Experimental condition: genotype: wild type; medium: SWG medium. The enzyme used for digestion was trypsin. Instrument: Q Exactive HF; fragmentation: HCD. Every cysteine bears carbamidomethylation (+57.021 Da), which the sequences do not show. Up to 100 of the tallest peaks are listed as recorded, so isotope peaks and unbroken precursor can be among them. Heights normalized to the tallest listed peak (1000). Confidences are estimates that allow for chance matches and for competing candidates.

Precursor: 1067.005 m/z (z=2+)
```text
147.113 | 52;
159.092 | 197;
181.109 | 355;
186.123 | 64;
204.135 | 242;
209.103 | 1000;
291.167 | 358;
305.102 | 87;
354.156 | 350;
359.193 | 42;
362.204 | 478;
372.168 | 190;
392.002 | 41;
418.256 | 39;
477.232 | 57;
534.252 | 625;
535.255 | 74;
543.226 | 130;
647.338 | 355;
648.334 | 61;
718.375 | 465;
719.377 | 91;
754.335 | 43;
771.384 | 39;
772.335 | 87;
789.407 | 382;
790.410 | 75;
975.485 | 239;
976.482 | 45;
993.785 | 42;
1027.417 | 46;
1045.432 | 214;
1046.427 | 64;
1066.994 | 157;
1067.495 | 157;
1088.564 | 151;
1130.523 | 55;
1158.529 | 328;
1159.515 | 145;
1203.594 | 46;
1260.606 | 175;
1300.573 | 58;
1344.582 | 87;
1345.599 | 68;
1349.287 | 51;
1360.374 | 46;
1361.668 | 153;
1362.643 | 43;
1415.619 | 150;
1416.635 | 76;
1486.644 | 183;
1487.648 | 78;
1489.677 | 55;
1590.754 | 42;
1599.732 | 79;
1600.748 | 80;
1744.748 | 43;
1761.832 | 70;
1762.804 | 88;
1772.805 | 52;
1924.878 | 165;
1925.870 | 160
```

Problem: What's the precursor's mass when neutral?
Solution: 2131.995 Da. Working: subtract the proton mass 1.00728 from the m/z, then multiply by 2.

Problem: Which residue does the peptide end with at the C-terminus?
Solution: K, lysine.

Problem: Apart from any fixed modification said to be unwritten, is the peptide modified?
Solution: No, none.

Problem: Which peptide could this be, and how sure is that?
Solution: HAYGNTQTGDLWAALGDASGK
Confidence: 0.99
Other contenders: -

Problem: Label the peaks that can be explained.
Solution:
- y1, 147.113
- immonium W, 159.092
- a2, 181.109
- y2-H2O, 186.123
- y2, 204.135
- b2, 209.103
- y3, 291.167
- b3-H2O, 354.156
- y4, 362.204
- b3, 372.168
- y5, 477.232
- y6, 534.252
- y6 isotope, 535.255
- b5, 543.226
- y7, 647.338
- y8, 718.375
- y8 isotope, 719.377
- b7-H2O, 754.335
- y9-H2O, 771.384
- b7, 772.335
- y9, 789.407
- y9 isotope, 790.410
- y10, 975.485
- y10 isotope, 976.482
- b10-H2O, 1027.417
- b10, 1045.432
- b10 isotope, 1046.427
- parent²⁺, 1066.994
- parent²⁺ isotope, 1067.495
- y11, 1088.564
- a11, 1130.523
- b11, 1158.529
- y12, 1203.594
- y13, 1260.606
- b12, 1344.582
- y14, 1361.668
- b13, 1415.619
- b13 isotope, 1416.635
- b14, 1486.644
- b14 isotope, 1487.648
- y16, 1590.754
- b15, 1599.732
- b15 isotope, 1600.748
- y18, 1761.832
- y19, 1924.878
- y19 isotope, 1925.870